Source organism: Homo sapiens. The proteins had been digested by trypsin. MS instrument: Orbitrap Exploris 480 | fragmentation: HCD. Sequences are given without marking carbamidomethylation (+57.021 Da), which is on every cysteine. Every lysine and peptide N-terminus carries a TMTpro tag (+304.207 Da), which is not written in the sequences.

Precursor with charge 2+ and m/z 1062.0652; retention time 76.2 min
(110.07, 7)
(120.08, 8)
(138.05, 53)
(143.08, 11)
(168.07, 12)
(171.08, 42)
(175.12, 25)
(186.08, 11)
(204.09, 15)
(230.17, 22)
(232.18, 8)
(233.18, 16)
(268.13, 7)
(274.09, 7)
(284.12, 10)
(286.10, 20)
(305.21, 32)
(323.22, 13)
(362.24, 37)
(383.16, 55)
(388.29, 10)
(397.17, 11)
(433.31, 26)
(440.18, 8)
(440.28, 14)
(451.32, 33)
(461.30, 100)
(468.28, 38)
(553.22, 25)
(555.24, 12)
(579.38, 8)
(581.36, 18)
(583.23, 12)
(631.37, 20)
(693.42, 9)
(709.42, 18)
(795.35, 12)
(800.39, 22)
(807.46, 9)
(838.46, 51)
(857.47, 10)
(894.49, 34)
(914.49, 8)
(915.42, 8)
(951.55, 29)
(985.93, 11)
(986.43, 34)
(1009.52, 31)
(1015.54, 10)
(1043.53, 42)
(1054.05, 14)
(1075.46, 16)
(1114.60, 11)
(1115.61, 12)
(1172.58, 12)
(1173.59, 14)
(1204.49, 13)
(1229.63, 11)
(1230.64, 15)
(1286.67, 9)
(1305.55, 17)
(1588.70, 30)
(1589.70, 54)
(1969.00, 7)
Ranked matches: {"YLQEIYN[Deamidated]SNNQK": "very high"}
Mods: deamidation on N7; Elemental formula: C82[13C]14H149N19[15N]4O30; Monoisotopic mass: 2122.1192 Da; Matched intensity: 32%; Bond coverage: 11 of 11; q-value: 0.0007; Species: Homo sapiens; Neutral mass: 2122.116 Da; Order not fixed by the main ion series: none
Matched peaks:
m/z 305.21: cleaved tag
m/z 433.31: y1-H2O
m/z 440.28: a1
m/z 451.32: y1
m/z 468.28: b1
m/z 579.38: y2
m/z 581.36: b2
m/z 693.42: y3
m/z 709.42: b3
m/z 807.46: y4
m/z 838.46: b4
m/z 894.49: y5
m/z 951.55: b5
m/z 1009.52: y6
m/z 1114.60: b6
m/z 1115.61: b6 13C
m/z 1172.58: y7
m/z 1173.59: y7 13C
m/z 1229.63: b7
m/z 1230.64: b7 13C